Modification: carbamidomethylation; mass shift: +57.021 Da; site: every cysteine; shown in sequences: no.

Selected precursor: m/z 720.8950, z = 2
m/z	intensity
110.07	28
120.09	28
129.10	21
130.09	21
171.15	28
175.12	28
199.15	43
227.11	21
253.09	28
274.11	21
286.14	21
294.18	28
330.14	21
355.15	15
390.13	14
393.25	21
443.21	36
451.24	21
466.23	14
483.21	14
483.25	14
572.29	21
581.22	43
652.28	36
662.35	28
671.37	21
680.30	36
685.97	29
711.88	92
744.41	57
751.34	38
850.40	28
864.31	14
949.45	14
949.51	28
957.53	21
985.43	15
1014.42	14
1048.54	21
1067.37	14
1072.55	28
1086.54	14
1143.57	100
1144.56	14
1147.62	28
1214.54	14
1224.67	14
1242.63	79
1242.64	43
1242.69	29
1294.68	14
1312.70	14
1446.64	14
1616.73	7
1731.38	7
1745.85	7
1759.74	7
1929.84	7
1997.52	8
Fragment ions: 294.18 y(2); 393.25 y(3); 744.41 y(6); 957.53 y(8); 1072.55 y(9); 1143.57 y(10); 572.29 y(10)++; 1242.64 y(11); 671.37 y(12)++; 199.15 b(2); 1048.54 b(10); 1147.62 b(11); 1294.68 b(12); 129.10 y(1)-H2O; 130.09 y(1)-NH3; 662.35 y(12)-H2O++; 466.23 b(9)-H2O++; 171.15 a(2); 711.88 parent-H2O++; 286.14 int(VAD); 451.24 int(VHDV); 110.07 imm H
Top hit: VVVADNVHDVVFK (prob. 99%)
Modified residues: none
Bonds covered: 9 of 12
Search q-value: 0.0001
Observed mass: 1439.775 Da

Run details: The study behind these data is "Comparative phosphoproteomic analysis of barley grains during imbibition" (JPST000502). Sample conditions: organism: Hordeum vulgare; strain: Golden Promise; material: embryo; extract: phosphopeptide enrichment (HAMMOC, titania). The protease used was trypsin. Instrument used: TripleTOF 5600.